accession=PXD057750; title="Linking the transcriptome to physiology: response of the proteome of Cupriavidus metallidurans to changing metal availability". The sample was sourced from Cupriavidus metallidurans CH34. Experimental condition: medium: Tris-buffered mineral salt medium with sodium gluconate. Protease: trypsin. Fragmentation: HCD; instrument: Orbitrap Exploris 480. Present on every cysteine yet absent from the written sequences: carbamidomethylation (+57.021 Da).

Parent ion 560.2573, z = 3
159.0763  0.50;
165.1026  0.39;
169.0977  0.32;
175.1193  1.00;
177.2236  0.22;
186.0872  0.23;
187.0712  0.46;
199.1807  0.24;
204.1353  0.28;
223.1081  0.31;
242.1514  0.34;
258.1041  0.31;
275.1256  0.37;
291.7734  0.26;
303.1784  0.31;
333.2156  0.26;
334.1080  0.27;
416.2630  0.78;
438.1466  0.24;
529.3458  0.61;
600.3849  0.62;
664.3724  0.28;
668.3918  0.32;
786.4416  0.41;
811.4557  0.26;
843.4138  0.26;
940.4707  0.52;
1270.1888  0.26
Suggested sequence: ADM(ox)VDDETGEALIQR
Match probability: 99%
Modified residues: oxidation on M3
Elemental formula: C67H111N19O29S
Monoisotopic mass: 1677.7516 Da
Precursor error: -0.9 ppm
Matched intensity: 50%
Bond coverage: 8 of 14
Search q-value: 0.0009
Protein: Adenylate kinase (adk, Q1LR08)
Position in protein: 142-156
Organism: Cupriavidus metallidurans
Observed mass: 1677.750 Da
Order taken from the database: A1-D2, V4-T8, G9-E10
Matched peaks: 159.0763 a2, 175.1193 y1, 187.0712 b2, 242.1514 internal IQ, 303.1784 y2, 334.1080 b3, 416.2630 y3, 529.3458 y4, 600.3849 y5, 786.4416 y7